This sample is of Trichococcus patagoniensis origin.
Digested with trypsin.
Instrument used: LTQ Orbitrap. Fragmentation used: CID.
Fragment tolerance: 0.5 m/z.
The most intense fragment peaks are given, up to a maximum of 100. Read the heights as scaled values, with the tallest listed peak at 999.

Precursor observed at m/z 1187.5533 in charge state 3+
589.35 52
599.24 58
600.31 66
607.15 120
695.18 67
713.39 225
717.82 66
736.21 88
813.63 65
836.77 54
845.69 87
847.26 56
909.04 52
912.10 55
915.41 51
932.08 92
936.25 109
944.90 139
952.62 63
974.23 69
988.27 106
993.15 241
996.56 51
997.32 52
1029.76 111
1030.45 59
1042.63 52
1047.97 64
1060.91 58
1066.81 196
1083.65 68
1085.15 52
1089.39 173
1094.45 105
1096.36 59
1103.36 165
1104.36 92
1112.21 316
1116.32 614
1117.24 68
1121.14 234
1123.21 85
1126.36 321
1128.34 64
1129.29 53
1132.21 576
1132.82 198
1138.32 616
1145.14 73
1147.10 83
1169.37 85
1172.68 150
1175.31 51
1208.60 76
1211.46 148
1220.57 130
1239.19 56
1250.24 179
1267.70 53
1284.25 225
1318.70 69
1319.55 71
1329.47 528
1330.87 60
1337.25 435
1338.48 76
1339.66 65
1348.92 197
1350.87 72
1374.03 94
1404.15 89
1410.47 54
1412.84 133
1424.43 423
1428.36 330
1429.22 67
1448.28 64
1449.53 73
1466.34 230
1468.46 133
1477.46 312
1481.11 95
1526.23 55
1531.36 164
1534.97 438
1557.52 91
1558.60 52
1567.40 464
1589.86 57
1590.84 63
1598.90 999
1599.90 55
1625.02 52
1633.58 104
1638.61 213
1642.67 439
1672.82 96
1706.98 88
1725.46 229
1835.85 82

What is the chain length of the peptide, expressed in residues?
It contains 32 residues.

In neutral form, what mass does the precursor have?
It comes to 3559.638 Da, via (m/z − 1.00728) × 3.

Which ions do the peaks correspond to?
607.15: y5+, 695.18: b7-H2O+, 736.21: y6+, 836.77: b16++, 915.41: b9+, 944.90: y16++, 988.27: b19-H2O++, 993.15: y8+, 997.32: b19++, 1030.45: b10+, 1047.97: b20++, 1066.81: y18++, 1112.21: b21++, 1116.32: y19++, 1121.14: y9+, 1128.34: b11-NH3+, 1129.29: b11-NH3+ iso1, 1138.32: b31+++, 1172.68: y20++, 1211.46: b23-H2O++, 1220.57: b23++, 1250.24: y10+, 1284.25: b24++, 1329.47: b13+, 1337.25: y11+, 1348.92: b25++, 1374.03: y24++, 1404.15: b26-H2O++, 1410.47: b14-H2O+, 1412.84: b26++, 1424.43: y25++, 1448.28: y12-H2O+, 1466.34: y12+, 1468.46: b27-H2O++, 1477.46: b27++, 1481.11: y26++, 1531.36: y27++, 1534.97: b28++, 1557.52: b15+, 1558.60: b15+ iso1, 1567.40: y13+, 1598.90: b29++, 1633.58: b30-H2O++, 1642.67: b30++, 1706.98: b31++, 1725.46: y15+

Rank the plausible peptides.
ISKVATITTDDAIVEDYSATESEQEQEDKSEE [99%]

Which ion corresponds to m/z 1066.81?
Ion y18++ is the peak at m/z 1066.81: the last 18 residues (EDYSATESEQEQEDKSEE), charge 2+.

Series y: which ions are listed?
y5, y6, y8, y9, y10, y11, y12, y13, y15, y16, y18, y19, y20, y24, y25, y26 and y27.

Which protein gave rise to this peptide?
Protein translocase subunit yajC (C8U37_1339, A0A2T5I810), residues 84 to 115.